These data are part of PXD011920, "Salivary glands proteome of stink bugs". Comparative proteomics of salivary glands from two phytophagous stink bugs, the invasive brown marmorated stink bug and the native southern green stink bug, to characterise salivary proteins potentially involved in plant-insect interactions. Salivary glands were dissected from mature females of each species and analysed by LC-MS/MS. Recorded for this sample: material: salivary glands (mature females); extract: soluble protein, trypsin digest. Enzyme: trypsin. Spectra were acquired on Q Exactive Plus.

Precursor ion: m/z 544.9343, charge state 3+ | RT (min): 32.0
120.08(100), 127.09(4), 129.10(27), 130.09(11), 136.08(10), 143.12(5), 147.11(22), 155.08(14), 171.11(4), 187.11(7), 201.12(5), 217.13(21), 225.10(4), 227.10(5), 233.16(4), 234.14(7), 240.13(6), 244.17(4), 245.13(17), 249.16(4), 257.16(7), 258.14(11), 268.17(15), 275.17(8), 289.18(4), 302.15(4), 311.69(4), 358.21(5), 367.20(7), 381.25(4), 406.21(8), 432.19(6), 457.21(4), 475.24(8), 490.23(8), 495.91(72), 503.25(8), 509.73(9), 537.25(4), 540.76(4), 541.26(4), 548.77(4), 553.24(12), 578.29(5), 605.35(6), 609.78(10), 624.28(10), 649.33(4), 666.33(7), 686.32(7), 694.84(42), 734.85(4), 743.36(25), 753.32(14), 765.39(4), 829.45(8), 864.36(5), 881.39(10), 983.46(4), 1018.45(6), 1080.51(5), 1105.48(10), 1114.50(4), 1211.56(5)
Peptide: FPGLLSHQESMMQK
Conf.: high
Modifications: none
Formula: C71H113N19O21S2
Theoretical neutral mass: 1631.7800 Da
Precursor mass error: +0.7 ppm
Bond coverage: 13 of 13
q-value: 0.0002
Neutral mass: 1631.781 Da
Stretches of unproven order: none
Identified fragments: {"F immonium": 120.08, "y_13^3": 495.91, "y_12^2": 694.84, "y_1-18": 129.10, "y_13^2": 743.36, "y_1": 147.11, "a_2": 217.13, "b_2": 245.13, "int. PGL": 268.17, "int. PG": 155.08, "y_6": 753.32, "y_9^2": 553.24, "y_1-17": 130.09, "y_2-17": 258.14, "y_7": 881.39, "y_5": 624.28, "y_10^2": 609.78, "y_9": 1105.48, "y_8^2": 509.73, "y_2": 275.17, "y_3": 406.21, "y_11^2": 666.33, "y_12-17^2": 686.32, "y_2-18": 257.16, "y_8": 1018.45, "y_7-18^2": 432.19, "int. PGLLSH": 605.35, "y_7-17": 864.36, "int. GL-28": 143.12, "int. LS": 201.12, "int. SH": 225.10, "int. PG-28": 127.09, "y_4": 537.25, "int. PGLL": 381.25, "b_3": 302.15, "int. GL": 171.11, "b_10^2": 548.77}